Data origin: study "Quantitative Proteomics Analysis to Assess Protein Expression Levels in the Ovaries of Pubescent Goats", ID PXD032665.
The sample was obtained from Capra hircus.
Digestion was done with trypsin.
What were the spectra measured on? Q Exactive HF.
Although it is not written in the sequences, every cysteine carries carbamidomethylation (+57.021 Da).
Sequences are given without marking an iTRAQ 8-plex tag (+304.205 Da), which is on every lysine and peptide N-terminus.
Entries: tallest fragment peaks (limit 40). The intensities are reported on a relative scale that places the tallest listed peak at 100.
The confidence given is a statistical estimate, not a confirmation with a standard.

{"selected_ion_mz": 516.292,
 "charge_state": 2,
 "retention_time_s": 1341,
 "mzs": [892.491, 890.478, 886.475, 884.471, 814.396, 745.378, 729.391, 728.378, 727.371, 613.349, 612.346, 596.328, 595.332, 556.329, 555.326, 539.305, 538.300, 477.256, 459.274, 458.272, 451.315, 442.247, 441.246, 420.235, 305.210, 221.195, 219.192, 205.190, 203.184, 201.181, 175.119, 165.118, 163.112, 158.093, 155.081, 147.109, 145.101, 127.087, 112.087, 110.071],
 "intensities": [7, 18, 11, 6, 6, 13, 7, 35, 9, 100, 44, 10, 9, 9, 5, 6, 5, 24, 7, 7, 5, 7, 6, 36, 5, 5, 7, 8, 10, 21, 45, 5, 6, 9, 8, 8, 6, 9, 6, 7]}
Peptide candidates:
1. DGPP[+15.9949]GLR, toss-up
Observed mass: 1030.569 Da
Ion assignments:
imm. R-NH3	112.087
y1-NH3	158.093
y1	175.119
intact tag	305.210
b1	420.235
y4-NH3	441.246
y4	458.272
b2	477.256
y5-NH3	538.300
y5	555.326
y6	612.346